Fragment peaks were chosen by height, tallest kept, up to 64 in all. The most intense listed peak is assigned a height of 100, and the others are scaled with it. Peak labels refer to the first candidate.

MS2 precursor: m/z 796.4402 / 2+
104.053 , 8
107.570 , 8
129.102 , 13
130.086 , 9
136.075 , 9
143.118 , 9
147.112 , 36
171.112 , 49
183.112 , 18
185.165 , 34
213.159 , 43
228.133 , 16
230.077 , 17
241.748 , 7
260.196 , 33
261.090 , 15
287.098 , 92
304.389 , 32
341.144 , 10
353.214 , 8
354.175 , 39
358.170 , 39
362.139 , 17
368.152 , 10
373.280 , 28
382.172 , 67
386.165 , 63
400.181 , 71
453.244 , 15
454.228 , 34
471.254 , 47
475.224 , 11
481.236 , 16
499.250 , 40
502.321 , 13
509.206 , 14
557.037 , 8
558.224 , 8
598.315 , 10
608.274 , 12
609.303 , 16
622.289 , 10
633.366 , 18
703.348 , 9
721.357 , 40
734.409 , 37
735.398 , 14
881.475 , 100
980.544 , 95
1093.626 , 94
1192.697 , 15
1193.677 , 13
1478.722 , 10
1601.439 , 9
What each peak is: 147.112 y1 +K | 260.196 y2 +I | 373.280 y3 +I | 502.321 y4 +E | 633.366 y5 +M | 734.409 y6 +T | 881.475 y7 +F | 980.544 y8 +V | 1093.626 y9 +L | 1192.697 y10 +V | 171.112 b2 +IG | 228.133 b3 +G | 400.181 b5 +GD | 499.250 b6 +V | 129.102 y1-H2O | 130.086 y1-NH3 | 382.172 b5-H2O | 481.236 b6-H2O | 143.118 a2 | 471.254 a6 | 185.165 VL-CO internal | 213.159 VL internal | 230.077 GGD internal | 261.090 ME internal | 287.098 GGGD internal | 362.139 TME internal | 509.206 FTME internal | 104.053 M immonium
Assignment: IGGGDVLVFTMEIIK
Reliability: almost certain
Mass error: -2.1 ppm
Matched intensity: 69%
Backbone bonds with an ion: 12 of 14
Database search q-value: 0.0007
Protein match: peptidylprolyl isomerase (PCOR1329_LOCUS50585, A0ABN9US35)
Order not shown by the fragments: I1-G2, G4-D5

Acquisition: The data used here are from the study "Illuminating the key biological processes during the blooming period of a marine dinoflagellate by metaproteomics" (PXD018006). The sample originates from Prorocentrum donghaiense. The sample: material: cells (field phytoplankton); setting: coastal sea, dinoflagellate bloom area; extract: tryptic peptides, high-pH reversed-phase fraction. The digesting enzyme was trypsin. These are HCD spectra acquired on Q Exactive HF.